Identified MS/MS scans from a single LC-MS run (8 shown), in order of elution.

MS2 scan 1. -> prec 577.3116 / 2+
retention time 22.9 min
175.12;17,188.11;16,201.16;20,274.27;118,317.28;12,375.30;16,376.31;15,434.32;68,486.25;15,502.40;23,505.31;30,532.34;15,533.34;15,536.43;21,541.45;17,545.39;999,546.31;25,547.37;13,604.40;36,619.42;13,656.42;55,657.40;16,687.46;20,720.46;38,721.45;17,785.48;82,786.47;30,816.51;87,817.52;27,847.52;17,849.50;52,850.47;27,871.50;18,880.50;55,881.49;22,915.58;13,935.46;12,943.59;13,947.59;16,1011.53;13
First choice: (+304.21)-EAVM(+15.99)EVR (confidence 90%)
Peak annotations: y2 274.27, b1 434.32, b2 505.31, b3 604.40, y6 720.46, y6 M+1 721.45, b5 880.50, b5 M+1 881.49

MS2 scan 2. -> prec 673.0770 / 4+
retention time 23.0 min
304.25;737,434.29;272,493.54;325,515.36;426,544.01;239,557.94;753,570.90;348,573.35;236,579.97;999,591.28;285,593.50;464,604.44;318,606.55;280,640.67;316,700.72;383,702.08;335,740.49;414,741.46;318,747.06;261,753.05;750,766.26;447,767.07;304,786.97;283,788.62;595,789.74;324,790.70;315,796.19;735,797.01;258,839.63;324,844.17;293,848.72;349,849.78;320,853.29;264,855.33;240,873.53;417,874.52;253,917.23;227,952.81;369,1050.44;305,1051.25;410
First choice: (+304.21)-ERPVAGAEAC(+57.02)GEERGPQASEER (confidence 99%)
Peak annotations: y2 304.25, b1 434.29, b7^2 493.54, b8^2 557.94, b2-NH3 or y5-H2O 573.35, y10^2 579.97, y5 591.28, b9^2 593.50, b14^3 606.55, y20^3 or b17^3 700.72, b11^2 702.08, b12^2 766.26, y14^2 788.62, b20^3 796.19, y15-H2O^2 or y15-NH3^2 844.17, y15^2 853.29, y8-H2O 855.33, y8 873.53, y8 M+1 874.52, y17^2 917.23, y18^2 952.81, y20^2 or b17^2 1050.44

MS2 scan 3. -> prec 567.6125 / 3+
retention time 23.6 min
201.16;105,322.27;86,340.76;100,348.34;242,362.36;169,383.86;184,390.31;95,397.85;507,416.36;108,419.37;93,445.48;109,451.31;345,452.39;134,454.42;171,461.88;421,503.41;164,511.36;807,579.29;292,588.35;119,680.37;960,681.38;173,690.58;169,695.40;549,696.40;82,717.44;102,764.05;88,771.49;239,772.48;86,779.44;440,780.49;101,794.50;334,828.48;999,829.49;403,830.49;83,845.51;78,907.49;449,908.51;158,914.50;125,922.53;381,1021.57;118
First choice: (+304.21)-NM(+15.99)EVQVTQEM(+15.99)R (confidence 99%)
Peak annotations: y2 322.27, y5^2 340.76, b3^2 348.34, y6^2 390.31, b4^2 397.85, b1 419.37, y7-H2O^2 445.48, y3 451.31, y3 M+1 452.39, y7^2 454.42, b5^2 461.88, b6^2 511.36, y4 579.29, y5 680.37, y5 M+1 681.38, b9^2 690.58, b3 695.40, b3 M+1 696.40, b10^2 764.05, y6 779.44, y6 M+1 780.49, b4 794.50, y7 907.49, y7 M+1 908.51, b5 922.53, b6 1021.57

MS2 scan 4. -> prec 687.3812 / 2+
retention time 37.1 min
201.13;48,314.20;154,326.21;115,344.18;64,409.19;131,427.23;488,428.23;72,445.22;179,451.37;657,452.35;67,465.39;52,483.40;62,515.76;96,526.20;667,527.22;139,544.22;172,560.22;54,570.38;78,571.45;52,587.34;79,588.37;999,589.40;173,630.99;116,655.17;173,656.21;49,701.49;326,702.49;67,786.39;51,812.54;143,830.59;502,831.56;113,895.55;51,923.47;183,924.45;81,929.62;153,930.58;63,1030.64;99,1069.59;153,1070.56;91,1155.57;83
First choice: (+42.01)-ATETVELHK(+304.21) (confidence 99%)
Peak annotations: b3-H2O 326.21, b3 344.18, b4-H2O 427.23, b4 445.22, y1 451.37, y1 M+1 452.35, y5^2 465.39, y6^2 515.76, b5-H2O 526.20, b5-H2O M+1 527.22, b5 544.22, y2-H2O 570.38, y2 588.37, y2 M+1 589.40, y8^2 630.99, y3 701.49, y3 M+1 702.49, b7 786.39, y4-H2O 812.54, y4 830.59, y4 M+1 831.56, a8 895.55, b8 923.47, b8 M+1 924.45, y5 929.62, y5 M+1 930.58, y6 1030.64

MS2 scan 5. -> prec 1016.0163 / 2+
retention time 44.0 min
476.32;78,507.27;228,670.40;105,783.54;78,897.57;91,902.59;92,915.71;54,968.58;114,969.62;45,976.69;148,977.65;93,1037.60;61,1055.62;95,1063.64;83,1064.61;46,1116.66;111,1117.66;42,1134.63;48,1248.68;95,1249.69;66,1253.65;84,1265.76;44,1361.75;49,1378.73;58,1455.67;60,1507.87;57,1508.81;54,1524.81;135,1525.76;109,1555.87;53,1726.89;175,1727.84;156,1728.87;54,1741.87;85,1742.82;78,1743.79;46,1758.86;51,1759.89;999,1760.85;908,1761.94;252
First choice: (+304.21)-SDYINASPIIEHDPR (confidence 90%)
Peak annotations: b2 or y4-NH3 507.27, b3 670.40, b4 783.54, b5 897.57, b6 968.58, b6 M+1 969.62, y8 976.69, y8 M+1 977.65, b7-H2O 1037.60, b7 1055.62, y9 1063.64, y9 M+1 1064.61, y10-H2O 1116.66, y11 1248.68, y11 M+1 1249.69, b9 1265.76, b10 1378.73, y13 1524.81, y13 M+1 1525.76, b13-H2O 1741.87, b13-H2O M+1 1742.82, b13 1759.89, b13 M+1 1760.85

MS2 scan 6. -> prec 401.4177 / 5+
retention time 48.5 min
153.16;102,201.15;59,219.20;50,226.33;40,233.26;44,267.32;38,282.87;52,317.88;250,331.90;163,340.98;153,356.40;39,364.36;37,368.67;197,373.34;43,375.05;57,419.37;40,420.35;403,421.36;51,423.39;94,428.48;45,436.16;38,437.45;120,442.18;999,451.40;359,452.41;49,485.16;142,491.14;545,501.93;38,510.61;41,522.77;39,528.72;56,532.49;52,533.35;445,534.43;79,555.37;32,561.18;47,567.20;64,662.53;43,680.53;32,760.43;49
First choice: (+304.21)-DLFSDGHSEFLK(+304.21) (confidence 98%)
Peak annotations: b3^2 340.98, y7-H2O^3 368.67, b1 420.35, b1 M+1 421.36, y9^3 442.18, y1 451.40, y1 M+1 452.41, y10-H2O^3 485.16, y10^3 491.14, b3 680.53

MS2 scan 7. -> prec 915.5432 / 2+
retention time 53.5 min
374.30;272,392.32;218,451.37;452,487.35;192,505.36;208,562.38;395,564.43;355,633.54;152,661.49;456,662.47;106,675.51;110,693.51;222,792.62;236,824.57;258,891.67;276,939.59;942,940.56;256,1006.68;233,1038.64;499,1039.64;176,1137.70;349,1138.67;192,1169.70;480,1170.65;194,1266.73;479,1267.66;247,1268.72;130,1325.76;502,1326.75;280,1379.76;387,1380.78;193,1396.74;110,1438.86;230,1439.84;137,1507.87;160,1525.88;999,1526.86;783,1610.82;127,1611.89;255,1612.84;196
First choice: (+304.21)-SIGVYDVVELK(+304.21) (confidence 99%)
Peak annotations: b1 392.32, y1 451.37, b2-H2O 487.35, b2 505.36, b3 562.38, y2 564.43, a4 633.54, b4 661.49, b4 M+1 662.47, y3-H2O 675.51, y3 693.51, y4 792.62, b5 824.57, y5 891.67, b6 939.59, b6 M+1 940.56, y6 1006.68, b7 1038.64, b7 M+1 1039.64, b8 1137.70, b8 M+1 1138.67, y7 1169.70, y7 M+1 1170.65, b9 1266.73, b9 M+1 1267.66, y9 1325.76, y9 M+1 1326.75, b10 1379.76, b10 M+1 1380.78, y10 1438.86, y10 M+1 1439.84

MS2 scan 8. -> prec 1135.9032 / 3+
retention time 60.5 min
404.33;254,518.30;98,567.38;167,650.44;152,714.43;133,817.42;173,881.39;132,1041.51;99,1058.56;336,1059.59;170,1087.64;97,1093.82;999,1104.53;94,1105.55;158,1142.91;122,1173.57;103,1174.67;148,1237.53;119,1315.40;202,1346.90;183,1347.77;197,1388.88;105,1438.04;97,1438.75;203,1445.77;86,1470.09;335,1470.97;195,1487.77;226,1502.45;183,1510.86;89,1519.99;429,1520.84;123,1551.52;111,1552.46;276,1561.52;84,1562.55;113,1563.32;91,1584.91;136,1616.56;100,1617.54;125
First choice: (+304.21)-VYM(+15.99)PC(+57.02)LYVYNK(+304.21)IDQISM(+15.99)EEVDR (confidence 90%)
Peak annotations: b1 404.33, y4 518.30, b2 567.38, b3 714.43, y7 881.39, y9-H2O 1104.53, y9-NH3 1105.55, b13^2 1142.91, y10 1237.53, y19^2 1346.90, b21^2 1616.56

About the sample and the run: The sample originates from Rattus rattus. Conditions of this sample: material: INS-1E insulinoma cells; strain: INS-1E. The peptides result from digestion with trypsin. Tandem mass spectra were obtained on LTQ Orbitrap Velos by means of CID fragmentation. Fragment m/z values are accurate only to about 0.5.